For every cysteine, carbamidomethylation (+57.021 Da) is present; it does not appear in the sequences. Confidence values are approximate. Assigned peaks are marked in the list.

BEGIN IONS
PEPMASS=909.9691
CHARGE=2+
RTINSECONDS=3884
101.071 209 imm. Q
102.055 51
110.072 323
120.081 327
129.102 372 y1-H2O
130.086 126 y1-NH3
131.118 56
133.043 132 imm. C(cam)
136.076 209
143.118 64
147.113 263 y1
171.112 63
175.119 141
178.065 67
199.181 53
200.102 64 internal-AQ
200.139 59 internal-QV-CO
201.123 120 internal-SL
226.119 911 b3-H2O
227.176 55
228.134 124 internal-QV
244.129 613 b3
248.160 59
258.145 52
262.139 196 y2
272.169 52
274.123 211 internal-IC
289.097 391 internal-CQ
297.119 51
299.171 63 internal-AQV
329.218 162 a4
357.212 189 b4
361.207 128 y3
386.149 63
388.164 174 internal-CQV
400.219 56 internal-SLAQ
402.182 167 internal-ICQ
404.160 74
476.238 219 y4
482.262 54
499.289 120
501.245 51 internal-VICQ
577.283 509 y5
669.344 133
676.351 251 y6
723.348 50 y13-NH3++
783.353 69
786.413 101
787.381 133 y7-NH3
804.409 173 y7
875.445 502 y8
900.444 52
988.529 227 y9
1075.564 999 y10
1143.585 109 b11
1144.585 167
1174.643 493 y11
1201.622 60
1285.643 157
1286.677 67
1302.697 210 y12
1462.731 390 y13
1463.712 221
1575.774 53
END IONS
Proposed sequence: GSVICQVSLAQVTDVDK (firm)
Molecular formula: C76H131N21O28S | Calculated monoisotopic mass: 1817.9193 Da | Matched intensity: 75% | Bonds covered: 14 of 16 | Protein: Cytosolic 10-formyltetrahydrofolate dehydrogenase (ALDH1L1, O75891) | Protein's organism: Homo sapiens

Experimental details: The sample was taken from Homo sapiens. Sample conditions: material: liver tissue; method: LC-MS/MS, Q Exactive HF. Precursors were fragmented using HCD.